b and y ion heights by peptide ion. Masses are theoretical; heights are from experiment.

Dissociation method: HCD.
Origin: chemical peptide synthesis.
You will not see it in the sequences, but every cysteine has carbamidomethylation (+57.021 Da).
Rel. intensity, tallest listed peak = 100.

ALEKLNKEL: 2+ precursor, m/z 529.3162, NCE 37
<pre>
132.102	61 = y1
185.128	100 = b2
314.171	7 = b3
372.734	9 = y6 2+
389.239	32 = y3
442.266	10 = b4
463.769	14 = b8 2+
503.282	28 = y4
555.350	28 = b5
616.366	23 = y5
669.393	22 = b6
744.461	30 = y6
873.504	31 = y7
926.531	9 = b8
</pre>

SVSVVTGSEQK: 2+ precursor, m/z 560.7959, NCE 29
<pre>
147.113	2 = y1
187.108	48 = b2
274.140	15 = b3
275.171	5 = y2
373.208	8 = b4
374.695	4 = y7 2+
404.214	2 = y3
472.277	3 = b5
491.246	5 = y4
548.267	25 = y5
573.324	1 = b6
649.315	61 = y6
748.384	78 = y7
847.452	18 = y8
934.484	100 = y9
</pre>

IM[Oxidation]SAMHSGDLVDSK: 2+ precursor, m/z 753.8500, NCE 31
<pre>
147.113	23 = y1
234.145	100 = y2
261.127	18 = b2
348.159	8 = b3
349.172	51 = y3
419.196	17 = b4
448.240	5 = y4
473.691	4 = b9 2+
479.235	8 = y9 2+
544.756	6 = y10 2+
550.236	5 = b5
561.324	21 = y5
580.274	16 = y11 2+
623.790	36 = y12 2+
687.295	7 = b6
697.308	29 = y13 2+
733.373	17 = y7
820.405	57 = y8
946.376	20 = b9
957.464	47 = y9
1059.460	15 = b10
1088.504	25 = y10
1158.528	47 = b11
1159.541	33 = y11
1246.573	44 = y12
1273.555	20 = b12
</pre>

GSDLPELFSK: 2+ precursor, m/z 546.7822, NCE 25
<pre>
145.061	5 = b2
147.113	1 = y1
234.145	4 = y2
260.088	33 = b3
360.700	9 = y6 2+
373.172	13 = b4
381.213	4 = y3
417.242	3 = y7 2+
494.297	3 = y4
623.340	2 = y5
720.393	100 = y6
833.477	6 = y7
948.504	9 = y8
</pre>